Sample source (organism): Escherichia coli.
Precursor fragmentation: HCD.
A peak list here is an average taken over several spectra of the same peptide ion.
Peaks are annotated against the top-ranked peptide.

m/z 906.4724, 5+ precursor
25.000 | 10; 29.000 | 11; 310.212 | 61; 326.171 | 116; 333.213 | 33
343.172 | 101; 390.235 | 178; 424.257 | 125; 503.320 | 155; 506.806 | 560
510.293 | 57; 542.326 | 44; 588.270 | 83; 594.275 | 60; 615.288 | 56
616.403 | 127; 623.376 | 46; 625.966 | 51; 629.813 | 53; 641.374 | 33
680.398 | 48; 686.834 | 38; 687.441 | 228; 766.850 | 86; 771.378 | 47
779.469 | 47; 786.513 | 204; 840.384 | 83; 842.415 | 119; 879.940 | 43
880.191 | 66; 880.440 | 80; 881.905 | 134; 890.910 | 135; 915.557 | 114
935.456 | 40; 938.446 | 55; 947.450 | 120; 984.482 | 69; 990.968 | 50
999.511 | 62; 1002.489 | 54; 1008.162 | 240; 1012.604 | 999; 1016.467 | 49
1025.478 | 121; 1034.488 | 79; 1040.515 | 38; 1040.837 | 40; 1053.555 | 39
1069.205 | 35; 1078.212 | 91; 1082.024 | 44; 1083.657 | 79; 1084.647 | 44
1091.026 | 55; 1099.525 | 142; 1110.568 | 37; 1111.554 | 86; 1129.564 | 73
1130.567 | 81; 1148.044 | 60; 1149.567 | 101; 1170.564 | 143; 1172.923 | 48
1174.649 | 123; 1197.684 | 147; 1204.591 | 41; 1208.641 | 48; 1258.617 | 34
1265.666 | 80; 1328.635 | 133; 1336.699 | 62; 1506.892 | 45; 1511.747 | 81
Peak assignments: 1012.604 y10+; 506.806 y10++; 1008.162 b30+++; 687.441 y7+; 786.513 y8+; 390.235 y4+; 503.320 y5+; 1197.684 y12+; 890.910 b17++; 881.905 b17-H2O++; 616.403 y6+; 424.257 internal PIVN; 1174.649 y24++; 1025.478 b20-H2O++; 947.450 b18++; 326.171 internal PEV; 915.557 y9+; 343.172 b3+; 1078.212 b32+++; 766.850 b15++; 840.384 b16++; 1511.747 b30++; 1130.567 b11+; 1083.657 y11+; 1034.488 b20++; 984.482 b29+++; 999.511 b10+; 310.212 internal PIV; 594.275 b17+++; 1148.044 b23++; 510.293 internal PEVAI; 1091.026 b21++; 938.446 b18-H2O++; 629.813 b12++; 990.968 b19++; 1172.923 b35+++; 623.376 internal PEVAIL; 1506.892 y15+; 542.326 y11++; 1082.024 b21-H2O++; 1084.647 y11+ iso1; 1204.591 b24++; 1040.837 b31+++ iso1; 935.456 b28+++; 686.834 b14++; 1040.515 b31+++; 1258.617 b12+; 333.213 y3+; 641.374 b6+
Interpretation: ARDGKLTAGEMQGGC[+57.0215]FTISSIGGLGTTHFAPIVNAPEVAILGVSK
Conf.: near certain
Share of listed intensity explained: 76% | Cleavages seen: 30 of 44 | Order not shown by the fragments: A1-D3, G4-L6, T7-E10, G25-H28, V43-K45